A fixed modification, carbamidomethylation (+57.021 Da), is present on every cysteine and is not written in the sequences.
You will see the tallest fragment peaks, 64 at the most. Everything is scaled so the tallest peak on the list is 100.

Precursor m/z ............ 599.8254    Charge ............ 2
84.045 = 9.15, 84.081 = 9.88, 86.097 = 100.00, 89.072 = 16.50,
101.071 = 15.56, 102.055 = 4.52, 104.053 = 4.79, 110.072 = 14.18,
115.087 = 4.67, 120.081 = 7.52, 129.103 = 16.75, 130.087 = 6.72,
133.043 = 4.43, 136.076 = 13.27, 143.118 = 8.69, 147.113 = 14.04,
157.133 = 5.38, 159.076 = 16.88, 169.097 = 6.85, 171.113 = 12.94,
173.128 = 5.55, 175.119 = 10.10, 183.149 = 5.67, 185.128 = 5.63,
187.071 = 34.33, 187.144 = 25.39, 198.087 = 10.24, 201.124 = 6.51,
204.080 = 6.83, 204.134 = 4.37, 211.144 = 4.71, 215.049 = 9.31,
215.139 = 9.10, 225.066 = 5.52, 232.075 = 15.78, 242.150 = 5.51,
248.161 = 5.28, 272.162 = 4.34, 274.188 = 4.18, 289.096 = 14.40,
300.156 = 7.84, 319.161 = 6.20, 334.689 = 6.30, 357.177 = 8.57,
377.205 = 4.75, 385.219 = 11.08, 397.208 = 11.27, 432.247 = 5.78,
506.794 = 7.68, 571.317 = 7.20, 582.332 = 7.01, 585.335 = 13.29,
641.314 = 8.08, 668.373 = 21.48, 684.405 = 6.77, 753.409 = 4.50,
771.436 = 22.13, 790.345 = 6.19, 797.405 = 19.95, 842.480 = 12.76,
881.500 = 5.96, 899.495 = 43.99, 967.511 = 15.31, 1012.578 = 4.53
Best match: DALGASVSLHTK (confidence 0.99)
Modified residues: none | Calculated mass: 1197.6354 Da | Error: +0.7 ppm | Explained intensity: 55% | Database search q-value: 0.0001 | Protein: Delta giardin (GL50803_0086676, A0A644FAT1) | Position in protein: 84-95 | Species: Giardia intestinalis
Labelled peaks:
147.11 y1+
248.16 y2+
385.22 y3+
585.34 y5+
684.41 y6+
771.44 y7+
842.48 y8+
899.50 y9+
1012.58 y10+
506.79 y10++
187.07 b2+
300.16 b3+
357.18 b4+
129.10 y1-H2O+
130.09 y1-NH3+
159.08 a2+
272.16 a3+
143.12 int(LG-CO)
157.13 int(AL-CO)
171.11 int(LG)
173.13 int(SL-CO)
185.13 int(AL)
201.12 int(SL)
242.15 int(ALG)
84.08 imm(K-NH3)
86.10 imm(L/I)
110.07 imm(H)

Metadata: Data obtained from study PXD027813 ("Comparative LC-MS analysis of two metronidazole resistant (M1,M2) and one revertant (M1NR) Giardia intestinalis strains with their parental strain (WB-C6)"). Material from Giardia lamblia ATCC 50803 was analysed. Sample details: material: trophozoite cells; medium: TYI-S-33; strain: WB-C6; genotype: parental, metronidazole sensitive. The digest was prepared with trypsin. The measurements used Q Exactive Plus as the mass spectrometer and HCD for fragmentation.